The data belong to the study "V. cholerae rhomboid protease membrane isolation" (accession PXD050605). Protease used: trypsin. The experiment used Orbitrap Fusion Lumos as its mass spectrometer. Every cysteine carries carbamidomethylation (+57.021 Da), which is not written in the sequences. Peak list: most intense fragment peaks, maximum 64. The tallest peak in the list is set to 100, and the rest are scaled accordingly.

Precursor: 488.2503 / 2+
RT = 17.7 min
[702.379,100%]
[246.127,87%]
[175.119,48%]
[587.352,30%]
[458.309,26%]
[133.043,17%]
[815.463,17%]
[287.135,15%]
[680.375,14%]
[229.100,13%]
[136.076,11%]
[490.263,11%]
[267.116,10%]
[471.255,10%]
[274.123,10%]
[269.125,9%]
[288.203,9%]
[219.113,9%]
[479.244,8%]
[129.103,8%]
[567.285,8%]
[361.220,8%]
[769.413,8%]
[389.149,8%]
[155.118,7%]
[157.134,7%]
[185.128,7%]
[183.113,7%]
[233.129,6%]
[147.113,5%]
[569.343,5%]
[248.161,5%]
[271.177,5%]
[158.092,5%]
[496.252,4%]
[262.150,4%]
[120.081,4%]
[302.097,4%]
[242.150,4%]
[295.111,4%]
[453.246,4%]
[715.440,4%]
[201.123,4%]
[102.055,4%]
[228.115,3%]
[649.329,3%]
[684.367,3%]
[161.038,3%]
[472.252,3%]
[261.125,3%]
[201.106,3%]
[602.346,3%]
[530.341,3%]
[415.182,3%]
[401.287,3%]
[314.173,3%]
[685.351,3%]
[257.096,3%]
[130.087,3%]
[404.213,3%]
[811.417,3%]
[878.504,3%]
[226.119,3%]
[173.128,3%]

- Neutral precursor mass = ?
  Using (m/z − 1.00728) × 2, the mass is 974.486 Da.

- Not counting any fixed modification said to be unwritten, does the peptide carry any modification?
  No, none to report.

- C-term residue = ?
  Arginine [R].

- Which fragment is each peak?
  imm. E = 102.055, a1 = 133.043, y1-NH3 = 158.092, y1 = 175.119, a2 = 246.127, y2-NH3 = 271.177, b2 = 274.123, y2 = 288.203, DEG internal = 302.097, b3 = 389.149, y3 = 401.287, LDEG internal = 415.182, y4 = 458.309, prec-H2O++ = 479.244, y5-H2O = 569.343, y5 = 587.352, y6-H2O = 684.367, y6-NH3 = 685.351, y6 = 702.379, y7 = 815.463

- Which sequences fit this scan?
  CLDEGIIR
Probability correct: 99%
Could also be: none

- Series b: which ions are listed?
  b2 and b3.

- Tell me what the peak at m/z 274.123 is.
  The peak at m/z 274.123 is b2: the first 2 residues (CL), charge 1+.

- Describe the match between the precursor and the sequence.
  Calculated m/z 488.2500 implies an error of +0.5 ppm.